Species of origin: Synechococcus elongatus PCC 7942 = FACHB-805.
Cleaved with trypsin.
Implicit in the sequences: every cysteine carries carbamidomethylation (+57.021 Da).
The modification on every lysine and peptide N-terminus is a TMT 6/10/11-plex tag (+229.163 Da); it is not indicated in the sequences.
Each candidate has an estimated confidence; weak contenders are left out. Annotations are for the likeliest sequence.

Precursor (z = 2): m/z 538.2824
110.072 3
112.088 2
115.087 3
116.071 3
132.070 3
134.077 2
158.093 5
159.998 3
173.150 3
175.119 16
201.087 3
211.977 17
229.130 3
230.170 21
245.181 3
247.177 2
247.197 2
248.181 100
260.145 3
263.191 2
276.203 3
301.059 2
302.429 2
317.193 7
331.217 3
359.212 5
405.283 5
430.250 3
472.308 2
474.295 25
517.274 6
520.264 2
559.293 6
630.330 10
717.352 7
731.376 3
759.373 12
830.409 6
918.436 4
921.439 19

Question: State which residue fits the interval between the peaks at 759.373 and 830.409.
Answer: Peak-to-peak difference 71.036; matches alanine (A), residue mass 71.037.

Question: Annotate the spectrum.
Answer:
cleaved tag	230.170
y(1)	175.119
b(5)	759.373
b(4)	630.330
y(3)	317.193
y(7)	717.352
b(3)	559.293
y(5)	517.274
b(6)	830.409
y(1)-NH3	158.093
b(1)	359.212
a(1)	331.217
b(2)	430.250
a(5)	731.376
y(2)-NH3	229.130
imm R-NH3	112.088

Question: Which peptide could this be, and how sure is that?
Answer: EAEAEAAR - very strong, 99%

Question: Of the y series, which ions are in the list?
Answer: y1, y3, y5 and y7.

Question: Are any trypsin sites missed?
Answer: No missed sites.

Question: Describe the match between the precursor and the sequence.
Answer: The m/z calculates to 538.2827, so the error is -0.6 ppm.